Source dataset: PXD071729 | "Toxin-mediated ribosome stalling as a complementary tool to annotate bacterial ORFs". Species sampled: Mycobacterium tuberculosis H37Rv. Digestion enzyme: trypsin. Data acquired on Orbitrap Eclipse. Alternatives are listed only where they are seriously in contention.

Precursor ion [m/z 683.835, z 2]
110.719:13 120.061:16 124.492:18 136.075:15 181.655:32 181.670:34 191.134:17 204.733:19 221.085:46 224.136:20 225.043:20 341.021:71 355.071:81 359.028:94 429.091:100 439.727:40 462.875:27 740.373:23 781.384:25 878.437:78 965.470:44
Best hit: TATQSPPEPAPDR
Probability: 0.90
Chemical formula: C57H91N17O22 | Monoisotopic mass: 1365.6525 Da | Share of listed intensity explained: 22% | Bonds covered: 3 of 12 | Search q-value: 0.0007 | From protein: Beta-dihydromenaquinone-9 omega-hydroxylase (cyp128, P9WPN7) | Protein positions: 2-14 | Species: Mycobacterium tuberculosis
Peak annotations: 439.727 is y8++ | 781.384 is y7 | 878.437 is y8 | 965.470 is y9